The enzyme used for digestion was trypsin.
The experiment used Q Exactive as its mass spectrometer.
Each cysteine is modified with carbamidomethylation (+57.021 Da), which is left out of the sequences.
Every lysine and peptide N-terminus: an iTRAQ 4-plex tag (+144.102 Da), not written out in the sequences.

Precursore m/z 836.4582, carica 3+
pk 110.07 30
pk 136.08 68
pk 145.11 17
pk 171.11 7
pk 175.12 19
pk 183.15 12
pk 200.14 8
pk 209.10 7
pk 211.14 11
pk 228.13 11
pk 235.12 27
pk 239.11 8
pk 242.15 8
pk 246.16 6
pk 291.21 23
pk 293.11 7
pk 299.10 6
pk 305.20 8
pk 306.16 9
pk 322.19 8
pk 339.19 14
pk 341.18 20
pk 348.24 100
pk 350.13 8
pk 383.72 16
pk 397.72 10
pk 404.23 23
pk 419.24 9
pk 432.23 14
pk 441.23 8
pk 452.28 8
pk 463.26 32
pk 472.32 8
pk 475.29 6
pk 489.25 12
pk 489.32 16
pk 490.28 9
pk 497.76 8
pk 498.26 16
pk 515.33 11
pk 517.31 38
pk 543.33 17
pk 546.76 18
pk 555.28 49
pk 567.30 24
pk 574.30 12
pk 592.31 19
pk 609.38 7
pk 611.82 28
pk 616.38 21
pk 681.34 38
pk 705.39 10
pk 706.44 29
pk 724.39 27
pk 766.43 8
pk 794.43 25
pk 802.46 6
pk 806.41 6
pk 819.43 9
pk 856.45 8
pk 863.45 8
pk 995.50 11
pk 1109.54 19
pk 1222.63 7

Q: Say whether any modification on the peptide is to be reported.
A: No, there is none to report.

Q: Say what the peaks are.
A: {"291.21": "y1 +K", "348.24": "y2 +G", "339.19": "b2 +GH", "452.28": "b3 +L", "567.30": "b4 +D", "681.34": "b5 +N", "341.18": "b5²⁺", "794.43": "b6 +I", "397.72": "b6²⁺", "441.23": "b7²⁺ +S", "995.50": "b8 +N", "498.26": "b8²⁺", "1109.54": "b9 +N", "555.28": "b9²⁺", "1222.63": "b10 +L", "611.82": "b10²⁺", "574.30": "y4-NH3", "863.45": "b7-H2O", "432.23": "b7-H2O²⁺", "489.25": "b8-H2O²⁺", "546.76": "b9-NH3²⁺", "766.43": "a6", "171.11": "internal IG", "200.14": "internal NI-CO", "228.13": "internal NI", "242.15": "internal IGA", "110.07": "imm H", "145.11": "cleaved tag"}

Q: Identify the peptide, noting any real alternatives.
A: GHLDNISNNLLIGAINIENGK, probability 90%

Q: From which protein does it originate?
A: Aconitate hydratase, mitochondrial (Aco2, Q99KI0), residues 608 to 628.

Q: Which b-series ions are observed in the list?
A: b2, b3, b4, b5, b6, b7, b8, b9 and b10.

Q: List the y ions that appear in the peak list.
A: y1 and y2.

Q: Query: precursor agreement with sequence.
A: Against the calculated m/z of 836.4655, the error is -8.7 ppm.